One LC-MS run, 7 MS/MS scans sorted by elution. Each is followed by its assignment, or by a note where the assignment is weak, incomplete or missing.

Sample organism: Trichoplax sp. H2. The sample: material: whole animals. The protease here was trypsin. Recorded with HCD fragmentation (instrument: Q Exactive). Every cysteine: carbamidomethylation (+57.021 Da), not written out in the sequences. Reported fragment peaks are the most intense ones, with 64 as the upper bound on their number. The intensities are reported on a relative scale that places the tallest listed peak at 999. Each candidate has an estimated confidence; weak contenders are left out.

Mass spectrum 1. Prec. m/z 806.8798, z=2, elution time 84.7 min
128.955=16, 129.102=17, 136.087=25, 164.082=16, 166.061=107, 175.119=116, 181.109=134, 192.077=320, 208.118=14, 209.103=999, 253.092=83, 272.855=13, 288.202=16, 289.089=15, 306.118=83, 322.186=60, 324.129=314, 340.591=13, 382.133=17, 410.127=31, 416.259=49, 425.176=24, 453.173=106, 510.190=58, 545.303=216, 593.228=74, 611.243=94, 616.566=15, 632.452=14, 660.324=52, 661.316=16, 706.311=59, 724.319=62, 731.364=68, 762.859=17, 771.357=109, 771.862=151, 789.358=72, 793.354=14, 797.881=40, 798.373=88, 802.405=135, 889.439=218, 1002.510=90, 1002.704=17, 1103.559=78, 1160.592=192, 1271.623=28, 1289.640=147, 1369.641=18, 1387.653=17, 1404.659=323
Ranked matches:
* AHDQ(deam)GTLSAADEQLR, probability 0.99
PTMs: deamidation on Q4
Explained intensity: 84%
Bonds covered: 14 of 14
Source protein: Metallo-beta-lactamase domain-containing protein (TRIADDRAFT_37642, B3RTI2)
Protein positions: 490-504
Measured neutral mass: 1611.745 Da
Peak labels:
175.119 y1
181.109 a2
209.103 b2
253.092 internal HD
288.202 y2
306.118 b3-H2O
324.129 b3
382.133 internal HDQ(deam)
416.259 y3
425.176 a4
453.173 b4
510.190 b5
545.303 y4
593.228 b6-H2O
611.243 b6
660.324 y5
706.311 b7-H2O
724.319 b7
731.364 y6
762.859 y14-NH3++
771.357 y14++
771.862 y14++ 13C
793.354 b8-H2O
797.881 parent-H2O++
798.373 parent-NH3++
802.405 y7
889.439 y8
1002.510 y9
1103.559 y10
1160.592 y11
1271.623 y12-H2O
1289.640 y12
1387.653 y13-NH3
1404.659 y13

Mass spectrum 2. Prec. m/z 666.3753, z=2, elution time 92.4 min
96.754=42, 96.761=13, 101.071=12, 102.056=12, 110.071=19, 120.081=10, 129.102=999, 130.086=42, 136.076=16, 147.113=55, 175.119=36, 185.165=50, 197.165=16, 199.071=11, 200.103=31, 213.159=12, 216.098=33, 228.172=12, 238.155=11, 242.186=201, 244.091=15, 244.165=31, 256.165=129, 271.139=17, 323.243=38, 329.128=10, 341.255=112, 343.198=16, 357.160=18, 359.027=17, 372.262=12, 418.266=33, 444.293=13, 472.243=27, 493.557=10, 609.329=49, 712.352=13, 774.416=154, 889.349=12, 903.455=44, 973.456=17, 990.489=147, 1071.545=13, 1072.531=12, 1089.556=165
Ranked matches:
* IKVSEPMQTGIK selected as M+1, probability 0.99
PTMs: none
Explained intensity: 77%
Bonds covered: 8 of 11
Source protein: ATP synthase subunit alpha (TRIADDRAFT_63713, B3RR48)
Protein positions: 84-95
Measured neutral mass: 1330.736 Da (M+1 peak)
Peak labels:
101.071 Imm-Q
102.056 Imm-E
129.102 y1-H2O
130.086 y1-NH3
147.113 y1
242.186 b2
323.243 b3-H2O
341.255 b3
357.160 internal PMQ
418.266 y4
609.329 y11++
774.416 y7
903.455 y8
973.456 y9-NH3
990.489 y9
1071.545 b10
1072.531 y10-NH3
1089.556 y10

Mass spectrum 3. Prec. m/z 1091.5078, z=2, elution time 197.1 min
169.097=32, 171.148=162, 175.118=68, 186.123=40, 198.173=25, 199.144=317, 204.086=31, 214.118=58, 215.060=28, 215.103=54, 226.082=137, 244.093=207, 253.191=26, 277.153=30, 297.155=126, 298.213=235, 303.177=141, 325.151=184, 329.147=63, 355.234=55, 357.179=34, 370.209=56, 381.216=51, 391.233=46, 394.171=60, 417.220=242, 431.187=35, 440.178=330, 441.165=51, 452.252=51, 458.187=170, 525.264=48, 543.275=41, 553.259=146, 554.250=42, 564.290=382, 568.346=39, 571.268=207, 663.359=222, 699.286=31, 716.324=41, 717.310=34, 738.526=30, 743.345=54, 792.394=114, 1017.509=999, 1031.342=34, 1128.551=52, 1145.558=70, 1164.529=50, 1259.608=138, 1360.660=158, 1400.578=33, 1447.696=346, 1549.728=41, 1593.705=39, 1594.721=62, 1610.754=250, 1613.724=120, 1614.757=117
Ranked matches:
* ENVDIYSTNQPQEVFNQR selected as M+1, probability 0.90
PTMs: none
Explained intensity: 74%
Bonds covered: 14 of 17
Source protein: 26S proteasome regulatory subunit RPN3 (TRIADDRAFT_53909, B3RMD4)
Protein positions: 411-428
Measured neutral mass: 2181.001 Da (M+1 peak)
Peak labels:
175.118 y1
186.123 internal NV-CO
214.118 internal NV
215.103 internal VD
226.082 b2-H2O
244.093 b2
277.153 internal IY
303.177 y2
325.151 b3-H2O
329.147 internal NVD
357.179 internal QEV
417.220 y3
431.187 internal STNQ
440.178 b4-H2O
441.165 b4-NH3
458.187 b4
543.275 a5
553.259 b5-H2O
554.250 b5-NH3
564.290 y4
571.268 b5
663.359 y5
716.324 b6-H2O
717.310 b6-NH3
792.394 y6
1017.509 y8
1128.551 y9-NH3
1145.558 y9
1164.529 b10
1259.608 y10
1360.660 y11
1447.696 y12
1593.705 y13-NH3
1594.721 y13-NH3 13C
1610.754 y13

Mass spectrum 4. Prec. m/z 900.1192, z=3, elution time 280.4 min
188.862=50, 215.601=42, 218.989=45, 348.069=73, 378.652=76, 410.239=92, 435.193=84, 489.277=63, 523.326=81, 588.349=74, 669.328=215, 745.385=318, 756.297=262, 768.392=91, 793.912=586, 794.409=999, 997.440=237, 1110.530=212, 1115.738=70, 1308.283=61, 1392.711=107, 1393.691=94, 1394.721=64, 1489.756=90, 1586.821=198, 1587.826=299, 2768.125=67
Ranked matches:
* VHFRLDDHGLFHLDSAEAIFETK selected as M+1, probability 0.60
Measured neutral mass: 2697.336 Da (M+1 peak)
Peak labels:
669.328 b11++
794.409 b13++
1110.530 y10
1489.756 y13-H2O
1587.826 b13

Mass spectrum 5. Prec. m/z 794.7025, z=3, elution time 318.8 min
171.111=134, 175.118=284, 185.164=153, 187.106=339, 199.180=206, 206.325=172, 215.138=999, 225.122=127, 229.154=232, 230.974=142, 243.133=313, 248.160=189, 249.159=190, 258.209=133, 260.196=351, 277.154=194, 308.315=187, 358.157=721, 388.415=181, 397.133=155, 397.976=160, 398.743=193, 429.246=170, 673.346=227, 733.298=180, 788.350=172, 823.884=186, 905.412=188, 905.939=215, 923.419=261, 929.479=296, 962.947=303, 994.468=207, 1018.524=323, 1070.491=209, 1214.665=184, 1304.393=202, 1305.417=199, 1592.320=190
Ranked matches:
* LEDVDYADDERIDQIESDLK selected as M+1, probability 0.90
PTMs: none
Explained intensity: 38%
Bonds covered: 7 of 19
Source protein: Tropomyosin (TRIADDRAFT_51860, B3RL32)
Protein positions: 91-110
Measured neutral mass: 2381.086 Da (M+1 peak)
Peak labels:
215.138 a2
225.122 b2-H2O
243.133 b2
260.196 y2
358.157 b3
673.346 y11++
788.350 b7-H2O
823.884 y14++
905.412 y15++
962.947 y16++

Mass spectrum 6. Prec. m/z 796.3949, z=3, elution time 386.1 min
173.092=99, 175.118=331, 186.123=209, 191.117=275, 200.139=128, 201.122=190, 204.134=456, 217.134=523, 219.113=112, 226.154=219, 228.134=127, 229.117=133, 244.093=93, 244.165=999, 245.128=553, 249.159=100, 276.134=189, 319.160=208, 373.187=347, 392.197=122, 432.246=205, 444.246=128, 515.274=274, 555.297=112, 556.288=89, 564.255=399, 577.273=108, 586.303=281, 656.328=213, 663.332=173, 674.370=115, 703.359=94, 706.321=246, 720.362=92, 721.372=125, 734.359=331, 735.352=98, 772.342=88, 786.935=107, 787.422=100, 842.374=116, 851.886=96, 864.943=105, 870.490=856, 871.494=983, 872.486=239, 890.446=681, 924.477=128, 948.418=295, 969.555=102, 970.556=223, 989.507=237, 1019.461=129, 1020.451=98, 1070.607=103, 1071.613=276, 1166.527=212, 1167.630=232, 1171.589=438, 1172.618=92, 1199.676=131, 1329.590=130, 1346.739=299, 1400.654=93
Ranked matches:
* YIECYIAEQNLVGVAVGCATR selected as M+1, probability 0.85
PTMs: only the fixed ones
Explained intensity: 16%
Bonds covered: 7 of 20
Source protein: Transketolase (TRIADDRAFT_37809, B3S0U4)
Protein positions: 362-382
Measured neutral mass: 2386.163 Da (M+1 peak)
Peak labels:
175.118 y1
249.159 a2
564.255 y5
663.332 y6
734.359 y7
842.374 b6
890.446 y9
989.507 y10

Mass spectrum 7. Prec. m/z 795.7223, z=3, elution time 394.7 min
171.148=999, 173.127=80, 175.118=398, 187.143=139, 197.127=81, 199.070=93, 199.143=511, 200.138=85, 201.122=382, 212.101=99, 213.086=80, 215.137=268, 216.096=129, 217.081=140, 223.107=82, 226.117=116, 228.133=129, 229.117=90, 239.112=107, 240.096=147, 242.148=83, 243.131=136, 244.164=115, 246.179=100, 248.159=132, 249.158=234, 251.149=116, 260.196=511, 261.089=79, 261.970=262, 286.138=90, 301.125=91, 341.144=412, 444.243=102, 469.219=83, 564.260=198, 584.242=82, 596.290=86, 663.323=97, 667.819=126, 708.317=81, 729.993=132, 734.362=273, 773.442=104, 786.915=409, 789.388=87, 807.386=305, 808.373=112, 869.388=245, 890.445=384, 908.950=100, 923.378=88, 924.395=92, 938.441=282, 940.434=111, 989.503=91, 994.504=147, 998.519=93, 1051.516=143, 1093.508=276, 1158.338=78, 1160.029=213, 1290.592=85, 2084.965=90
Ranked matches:
* VVSTPRDDKYGDLMESAMELK selected as M+1, probability 0.80
Measured neutral mass: 2384.145 Da (M+1 peak)
Peak labels:
171.148 a2
199.143 b2
260.196 y2
286.138 internal STP
789.388 b14++
807.386 y7
938.441 y8
998.519 b9
1051.516 y9
1093.508 y19++